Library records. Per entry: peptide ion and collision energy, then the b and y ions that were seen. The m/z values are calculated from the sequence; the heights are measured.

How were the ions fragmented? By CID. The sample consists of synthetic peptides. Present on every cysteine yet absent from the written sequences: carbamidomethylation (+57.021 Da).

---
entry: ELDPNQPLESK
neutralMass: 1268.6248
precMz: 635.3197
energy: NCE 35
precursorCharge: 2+
peaks:
  - [234.14, 14, "y2+"]
  - [243.13, 4, "b2+"]
  - [358.16, 9, "b3+"]
  - [363.19, 8, "y3+"]
  - [408.22, 1, "y7++"]
  - [455.21, 2, "b4+"]
  - [456.74, 73, "y8++"]
  - [476.27, 1, "y4+"]
  - [514.26, 34, "y9++"]
  - [569.26, 3, "b5+"]
  - [570.80, 2, "y10++"]
  - [573.32, 100, "y5+"]
  - [697.32, 10, "b6+"]
  - [701.38, 7, "y6+"]
  - [794.37, 2, "b7+"]
  - [815.43, 3, "y7+"]
  - [907.45, 2, "b8+"]
  - [912.48, 51, "y8+"]
  - [1027.51, 26, "y9+"]
  - [1036.49, 9, "b9+"]
  - [1123.53, 1, "b10+"]
  - [1140.59, 4, "y10+"]

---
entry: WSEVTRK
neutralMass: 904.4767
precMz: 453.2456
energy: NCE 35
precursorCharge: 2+
peaks:
  - [147.11, 5, "y1+"]
  - [252.17, 1, "y4++"]
  - [274.12, 24, "b2+"]
  - [303.21, 5, "y2+"]
  - [316.69, 6, "y5++"]
  - [360.21, 21, "y6++"]
  - [380.19, 8, "b6++"]
  - [403.16, 11, "b3+"]
  - [404.26, 34, "y3+"]
  - [502.23, 5, "b4+"]
  - [503.33, 48, "y4+"]
  - [603.28, 1, "b5+"]
  - [632.37, 100, "y5+"]
  - [719.40, 59, "y6+"]
  - [759.38, 19, "b6+"]

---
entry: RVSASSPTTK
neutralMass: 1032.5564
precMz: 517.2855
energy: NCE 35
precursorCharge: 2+
peaks:
  - [147.11, 5, "y1+"]
  - [248.16, 21, "y2+"]
  - [251.14, 3, "b5++"]
  - [256.18, 3, "b2+"]
  - [267.15, 2, "y5++"]
  - [294.66, 3, "b6++"]
  - [343.19, 7, "b7++"]
  - [343.21, 7, "b3+"]
  - [346.18, 1, "y7++"]
  - [349.21, 5, "y3+"]
  - [393.71, 18, "b8++"]
  - [414.25, 5, "b4+"]
  - [439.23, 73, "y9++"]
  - [444.23, 17, "b9++"]
  - [446.26, 35, "y4+"]
  - [501.28, 100, "b5+"]
  - [533.29, 8, "y5+"]
  - [588.31, 95, "b6+"]
  - [620.33, 17, "y6+"]
  - [685.36, 7, "b7+"]
  - [691.36, 4, "y7+"]
  - [778.39, 9, "y8+"]
  - [786.41, 58, "b8+"]
  - [877.46, 19, "y9+"]
  - [887.46, 31, "b9+"]

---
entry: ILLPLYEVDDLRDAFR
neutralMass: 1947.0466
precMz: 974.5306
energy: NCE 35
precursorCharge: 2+
peaks:
  - [322.19, 2, "y2+"]
  - [340.26, 1, "b3+"]
  - [393.22, 40, "y3+"]
  - [437.31, 2, "b4+"]
  - [504.25, 3, "y8++"]
  - [508.25, 15, "y4+"]
  - [550.40, 5, "b5+"]
  - [553.78, 7, "y9++"]
  - [618.30, 4, "y10++"]
  - [664.35, 2, "y5+"]
  - [699.84, 7, "y11++"]
  - [713.46, 9, "b6+"]
  - [756.38, 3, "y12++"]
  - [777.44, 94, "y6+"]
  - [778.42, 30, "b13++"]
  - [804.90, 100, "y13++"]
  - [842.50, 7, "b7+"]
  - [861.45, 41, "y14++"]
  - [887.47, 2, "b15++"]
  - [892.46, 78, "y7+"]
  - [917.99, 5, "y15++"]
  - [941.57, 12, "b8+"]
  - [1007.49, 7, "y8+"]
  - [1056.60, 15, "b9+"]
  - [1106.56, 10, "y9+"]
  - [1171.62, 17, "b10+"]
  - [1235.60, 5, "y10+"]
  - [1284.71, 1, "b11+"]
  - [1398.66, 3, "y11+"]
  - [1440.81, 10, "b12+"]
  - [1511.75, 1, "y12+"]
  - [1555.84, 59, "b13+"]
  - [1608.80, 7, "y13+"]
  - [1626.87, 3, "b14+"]
  - [1721.89, 1, "y14+"]
  - [1773.94, 13, "b15+"]

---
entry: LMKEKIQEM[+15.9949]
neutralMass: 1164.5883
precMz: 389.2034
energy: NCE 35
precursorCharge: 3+
peaks:
  - [166.05, 40, "y1+"]
  - [187.12, 1, "b3++"]
  - [245.13, 11, "b2+"]
  - [295.10, 13, "y2+"]
  - [315.69, 4, "b5++"]
  - [372.23, 17, "b6++"]
  - [373.23, 3, "b3+"]
  - [397.19, 1, "y6++"]
  - [423.15, 5, "y3+"]
  - [436.26, 26, "b7++"]
  - [461.24, 26, "y7++"]
  - [500.78, 100, "b8++"]
  - [526.76, 65, "y8++"]
  - [536.24, 3, "y4+"]
  - [630.36, 3, "b5+"]
  - [664.33, 1, "y5+"]
  - [743.45, 1, "b6+"]
  - [793.38, 1, "y6+"]
  - [871.51, 1, "b7+"]

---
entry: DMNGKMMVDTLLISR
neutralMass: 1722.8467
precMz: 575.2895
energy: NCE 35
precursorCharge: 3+
peaks:
  - [175.12, 6, "y1+"]
  - [188.12, 2, "y3++"]
  - [244.66, 7, "y4++"]
  - [247.07, 5, "b2+"]
  - [262.15, 18, "y2+"]
  - [301.21, 3, "y5++"]
  - [339.14, 2, "b6++"]
  - [351.73, 1, "y6++"]
  - [361.12, 3, "b3+"]
  - [375.24, 71, "y3+"]
  - [404.66, 3, "b7++"]
  - [409.24, 5, "y7++"]
  - [418.14, 3, "b4+"]
  - [454.20, 51, "b8++"]
  - [458.78, 5, "y8++"]
  - [488.32, 100, "y4+"]
  - [511.71, 10, "b9++"]
  - [524.30, 4, "y9++"]
  - [546.23, 30, "b5+"]
  - [562.23, 36, "b10++"]
  - [589.82, 2, "y10++"]
  - [601.40, 20, "y5+"]
  - [618.77, 61, "b11++"]
  - [675.32, 73, "b12++"]
  - [677.27, 5, "b6+"]
  - [682.38, 8, "y12++"]
  - [702.45, 7, "y6+"]
  - [731.86, 23, "b13++"]
  - [739.40, 30, "y13++"]
  - [804.92, 6, "y14++"]
  - [808.32, 9, "b7+"]
  - [817.48, 12, "y7+"]
  - [907.38, 9, "b8+"]
  - [916.55, 2, "y8+"]
  - [1022.41, 3, "b9+"]
  - [1123.46, 5, "b10+"]
  - [1236.54, 1, "b11+"]
  - [1349.63, 1, "b12+"]

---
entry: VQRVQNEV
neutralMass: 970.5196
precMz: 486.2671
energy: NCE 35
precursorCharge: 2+
peaks:
  - [228.13, 9, "b2+"]
  - [247.13, 2, "y2+"]
  - [306.18, 1, "b5++"]
  - [361.17, 16, "y3+"]
  - [363.21, 6, "b6++"]
  - [384.24, 21, "b3+"]
  - [427.73, 100, "b7++"]
  - [436.73, 9, "y7++"]
  - [489.23, 1, "y4+"]
  - [588.30, 9, "y5+"]
  - [611.36, 32, "b5+"]
  - [725.41, 13, "b6+"]
  - [744.40, 19, "y6+"]
  - [854.45, 6, "b7+"]
  - [872.46, 2, "y7+"]

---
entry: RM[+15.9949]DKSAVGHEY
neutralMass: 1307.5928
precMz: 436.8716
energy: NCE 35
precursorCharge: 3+
peaks:
  - [182.08, 35, "y1+"]
  - [210.09, 1, "b3++"]
  - [253.11, 1, "y4++"]
  - [274.14, 2, "b4++"]
  - [302.64, 6, "y5++"]
  - [304.14, 2, "b2+"]
  - [311.12, 5, "y2+"]
  - [317.65, 5, "b5++"]
  - [338.16, 3, "y6++"]
  - [353.17, 7, "b6++"]
  - [381.67, 3, "y7++"]
  - [402.71, 8, "b7++"]
  - [419.17, 26, "b3+"]
  - [445.72, 4, "y8++"]
  - [448.18, 2, "y3+"]
  - [499.75, 81, "b9++"]
  - [503.24, 2, "y9++"]
  - [505.20, 16, "y4+"]
  - [547.27, 43, "b4+"]
  - [564.27, 100, "b10++"]
  - [604.27, 22, "y5+"]
  - [634.30, 1, "b5+"]
  - [675.31, 10, "y6+"]
  - [705.33, 1, "b6+"]
  - [762.34, 8, "y7+"]
  - [804.40, 1, "b7+"]
  - [861.42, 1, "b8+"]
  - [998.48, 1, "b9+"]

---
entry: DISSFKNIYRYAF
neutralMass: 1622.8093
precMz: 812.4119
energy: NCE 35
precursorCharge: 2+
peaks:
  - [229.12, 1, "b2+"]
  - [237.12, 1, "y2+"]
  - [316.15, 5, "b3+"]
  - [400.19, 2, "y3+"]
  - [403.18, 3, "b4+"]
  - [453.24, 1, "b8++"]
  - [537.79, 12, "y8++"]
  - [550.25, 8, "b5+"]
  - [556.29, 25, "y4+"]
  - [611.32, 14, "y9++"]
  - [612.82, 22, "b10++"]
  - [654.84, 19, "y10++"]
  - [678.35, 6, "b6+"]
  - [694.35, 20, "b11++"]
  - [698.36, 51, "y11++"]
  - [719.35, 64, "y5+"]
  - [729.87, 52, "b12++"]
  - [754.90, 67, "y12++"]
  - [792.39, 18, "b7+"]
  - [832.44, 36, "y6+"]
  - [905.47, 17, "b8+"]
  - [946.48, 100, "y7+"]
  - [1068.54, 8, "b9+"]
  - [1074.57, 48, "y8+"]
  - [1221.64, 15, "y9+"]
  - [1224.64, 8, "b10+"]
  - [1308.67, 8, "y10+"]
  - [1387.70, 1, "b11+"]
  - [1395.71, 12, "y11+"]
  - [1458.74, 1, "b12+"]

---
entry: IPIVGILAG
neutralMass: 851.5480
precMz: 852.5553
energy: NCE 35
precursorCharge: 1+
peaks:
  - [260.16, 1, "y3+"]
  - [324.23, 2, "b3+"]
  - [373.24, 1, "y4+"]
  - [423.30, 8, "b4+"]
  - [430.27, 6, "y5+"]
  - [480.32, 32, "b5+"]
  - [529.33, 9, "y6+"]
  - [593.40, 89, "b6+"]
  - [642.42, 1, "y7+"]
  - [706.49, 65, "b7+"]
  - [739.47, 4, "y8+"]
  - [777.52, 100, "b8+"]

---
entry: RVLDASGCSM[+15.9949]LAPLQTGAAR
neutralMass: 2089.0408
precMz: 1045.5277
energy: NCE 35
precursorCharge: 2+
peaks:
  - [317.19, 1, "y3+"]
  - [369.26, 2, "b3+"]
  - [374.21, 3, "y4+"]
  - [475.26, 1, "y5+"]
  - [484.29, 100, "b4+"]
  - [547.24, 3, "b10++"]
  - [555.32, 4, "b5+"]
  - [603.32, 3, "y6+"]
  - [603.78, 3, "b11++"]
  - [616.33, 3, "y12++"]
  - [639.30, 5, "b12++"]
  - [642.36, 8, "b6+"]
  - [696.34, 1, "y13++"]
  - [699.38, 2, "b7+"]
  - [716.40, 1, "y7+"]
  - [724.85, 3, "y14++"]
  - [744.37, 4, "b14++"]
  - [768.37, 9, "y15++"]
  - [803.89, 1, "y16++"]
  - [808.40, 1, "b15++"]
  - [813.46, 13, "y8+"]
  - [859.41, 8, "b8+"]
  - [861.40, 3, "y17++"]
  - [884.49, 7, "y9+"]
  - [887.43, 5, "b17++"]
  - [922.95, 2, "b18++"]
  - [946.44, 9, "b9+"]
  - [958.47, 2, "b19++"]
  - [997.58, 5, "y10+"]
  - [1093.48, 2, "b10+"]
  - [1144.61, 4, "y11+"]
  - [1206.56, 5, "b11+"]
  - [1231.65, 3, "y12+"]
  - [1277.60, 16, "b12+"]
  - [1374.65, 3, "b13+"]
  - [1391.68, 1, "y13+"]
  - [1487.73, 4, "b14+"]
  - [1535.73, 1, "y15+"]
  - [1606.77, 75, "y16+"]
  - [1615.79, 2, "b15+"]
  - [1721.79, 1, "y17+"]
  - [1834.88, 1, "y18+"]
  - [1844.90, 1, "b18+"]
  - [1933.95, 1, "y19+"]